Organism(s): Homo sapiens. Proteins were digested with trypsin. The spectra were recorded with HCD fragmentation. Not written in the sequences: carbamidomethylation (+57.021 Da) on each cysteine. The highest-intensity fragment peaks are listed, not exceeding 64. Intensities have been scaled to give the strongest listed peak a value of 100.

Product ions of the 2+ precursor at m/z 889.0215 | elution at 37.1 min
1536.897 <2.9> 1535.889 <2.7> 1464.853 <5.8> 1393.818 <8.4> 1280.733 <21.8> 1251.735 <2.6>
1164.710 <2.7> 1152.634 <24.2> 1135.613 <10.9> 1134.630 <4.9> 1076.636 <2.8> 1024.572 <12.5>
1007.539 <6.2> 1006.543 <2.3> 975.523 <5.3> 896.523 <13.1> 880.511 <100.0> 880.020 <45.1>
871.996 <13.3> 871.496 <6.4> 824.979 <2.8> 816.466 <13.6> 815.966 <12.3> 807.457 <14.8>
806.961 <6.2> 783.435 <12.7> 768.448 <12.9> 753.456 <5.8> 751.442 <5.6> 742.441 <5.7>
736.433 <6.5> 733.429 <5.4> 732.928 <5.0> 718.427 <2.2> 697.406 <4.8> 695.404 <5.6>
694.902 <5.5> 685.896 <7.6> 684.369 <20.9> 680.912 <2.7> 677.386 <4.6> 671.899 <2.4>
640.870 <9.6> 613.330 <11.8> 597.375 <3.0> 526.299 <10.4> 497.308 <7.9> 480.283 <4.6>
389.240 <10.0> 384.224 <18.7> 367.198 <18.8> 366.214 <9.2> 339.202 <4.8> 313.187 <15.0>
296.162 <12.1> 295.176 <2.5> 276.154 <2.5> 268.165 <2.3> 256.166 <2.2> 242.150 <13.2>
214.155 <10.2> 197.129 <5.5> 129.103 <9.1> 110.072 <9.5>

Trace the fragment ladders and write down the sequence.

The precursor's neutral mass is 1776.028 Da, given m/z 889.0215 and charge 2+.

Starting from water plus a proton (19.018), the y series reads from the C-terminus:
y2 276.154: +257.136 = a gap consistent with A + W, or E + K, or R + T
y3 389.240: +113.086 = L/I
y4 526.299: +137.059 = H
y5 613.330: +87.031 = S
y6 684.369: +71.039 = A
y7 783.435: +99.066 = V
y8 896.523: +113.088 = L/I
y9 1024.572: +128.049 = Q
y10 1152.634: +128.062 = Q
y11 1280.733: +128.099 = K
y12 1393.818: +113.085 = L/I
y13 1464.853: +71.035 = A
y14 1535.889: +71.036 = A
The whole peptide (MH+) lies 241.15 above the last y ion, matching a gap consistent with L/I + Q

The b-ion series, read from the N-terminus, with a start of 1.007 (one proton):
b2 242.150: +241.143 = a gap consistent with L/I + Q
b3 313.187: +71.037 = A
b4 384.224: +71.037 = A
b5 497.308: +113.084 = L/I
b7 753.456: +256.148 = a gap consistent with K + Q
b 1164.710: +411.254 = unidentified residues
b 1251.735: +87.025 = S

Result: [gap 241.143]AALKQQLVASHL[gap 257.136], incomplete where a mass is shown. Mass does not tell L from I, so L stands for either.

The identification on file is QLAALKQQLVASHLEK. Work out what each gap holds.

The gap of 241.143 is QL, calculated 241.143.
The gap of 257.136 is EK, calculated 257.138.
Its calculated mass is 1776.026 Da, and the precursor gives 1776.028.

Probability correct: 99%
What each peak is:
276.154  y2 +EK
389.240  y3 +L
526.299  y4 +H
613.330  y5 +S
684.369  y6 +A
783.435  y7 +V
896.523  y8 +L
1024.572  y9 +Q
1152.634  y10 +Q
1280.733  y11 +K
640.870  y11²⁺
1393.818  y12 +L
697.406  y12²⁺
1464.853  y13 +A
732.928  y13²⁺
1535.889  y14 +A
768.448  y14²⁺
242.150  b2 +QL
313.187  b3 +A
384.224  b4 +A
497.308  b5 +L
753.456  b7 +KQ
1164.710  b11
1251.735  b12 +S
694.902  b13²⁺ +H
751.442  b14²⁺ +L
815.966  b15²⁺ +E
129.103  y1-H2O
1007.539  y9-NH3
1134.630  y10-H2O
1135.613  y10-NH3
295.176  b3-H2O
296.162  b3-NH3
366.214  b4-H2O
367.198  b4-NH3
480.283  b5-NH3
736.433  b7-NH3
1076.636  b10-NH3
685.896  b13-H2O²⁺
742.441  b14-H2O²⁺
806.961  b15-H2O²⁺
807.457  b15-NH3²⁺
214.155  a2
880.020  p-H2O²⁺
880.511  p-NH3²⁺
256.166  int. LAA
110.072  imm(H)
695.404  b13²⁺ 13C
733.429  y13²⁺ 13C
816.466  b15²⁺ 13C
1536.897  y14 13C